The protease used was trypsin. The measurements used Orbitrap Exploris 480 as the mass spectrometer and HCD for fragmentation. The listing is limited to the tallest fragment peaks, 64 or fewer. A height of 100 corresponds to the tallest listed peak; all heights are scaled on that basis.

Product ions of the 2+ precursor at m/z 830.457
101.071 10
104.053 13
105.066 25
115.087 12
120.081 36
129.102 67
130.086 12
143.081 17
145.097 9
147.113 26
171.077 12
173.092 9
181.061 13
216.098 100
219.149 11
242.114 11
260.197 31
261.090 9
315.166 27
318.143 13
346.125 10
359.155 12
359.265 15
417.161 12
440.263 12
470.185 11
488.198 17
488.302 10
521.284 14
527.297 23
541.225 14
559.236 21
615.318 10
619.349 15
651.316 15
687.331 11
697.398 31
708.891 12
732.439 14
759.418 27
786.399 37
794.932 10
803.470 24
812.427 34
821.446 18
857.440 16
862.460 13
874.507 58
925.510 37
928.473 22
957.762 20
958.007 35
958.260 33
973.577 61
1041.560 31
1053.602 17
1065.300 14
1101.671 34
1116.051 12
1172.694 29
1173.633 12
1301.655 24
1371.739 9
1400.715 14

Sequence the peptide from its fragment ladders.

A precursor at m/z 830.457 with charge 2+ means a neutral mass of 1658.899 Da.

y ions read from the C-terminal end; the starting point is water plus a proton (19.018):
y1 147.113: +128.095 = K
y2 260.197: +113.084 = L/I
y3 359.265: +99.068 = V
y5 619.349: +260.084 = perhaps E + M (order unknown)
y6 732.439: +113.090 = L/I
y7 803.470: +71.031 = A
y8 874.507: +71.037 = A
y9 973.577: +99.070 = V
y10 1101.671: +128.094 = K
From the final y ion to the full peptide (MH+): 558.24 = residues left unassigned

From the N-terminus, the b series, with one proton (1.007) as its origin:
b2 143.081: +142.074 = a gap consistent with A + A
b4 359.155: +216.074 = perhaps C + L/I, or D + T, or E + S (order unknown)
b5 488.198: +129.043 = E
b6 559.236: +71.038 = A
b7 687.331: +128.095 = K
b8 786.399: +99.068 = V
b9 857.440: +71.041 = A
b10 928.473: +71.033 = A
b11 1041.560: +113.087 = L/I
b? 1400.715: +359.155 = residues left unassigned
MH+ - H2O - last b ion: 241.18 = perhaps K + L/I (order unknown)

The steps fix [142.074 Da][216.074 Da]EAKVAAL[260.084 Da]VLK, where a mass stands for residues that they leave open. Leu and Ile weigh the same, so both are written L.

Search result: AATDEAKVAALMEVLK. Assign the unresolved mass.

142.074 = AA (calculated 142.074)
216.074 = TD (calculated 216.075)
260.084 = ME (calculated 260.083)
Calculated mass 1658.891 Da; observed 1658.899 Da.

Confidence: 0.99
Explained peaks:
129.102: y1-H2O
973.577: y9
874.507: y8
786.399: b8
1101.671: y10
260.197: y2
1041.560: b11
759.418: y14^2+
147.113: y1
803.470: y7
928.473: b10
559.236: b6
821.446: parent-H2O^2+
143.081: b2
488.198: b5
857.440: b9
619.349: y5
359.265: y3
732.439: y6
541.225: b6-H2O
1400.715: b14
521.284: b11^2+
104.053: immonium M
417.161: int(ATDE)
359.155: b4
115.087: a2
130.086: y1-NH3
708.891: y13^2+
470.185: b5-H2O
687.331: b7
346.125: int(TDE)
794.932: y15^2+
145.097: int(AT-CO)
261.090: int(ME)
173.092: int(AT)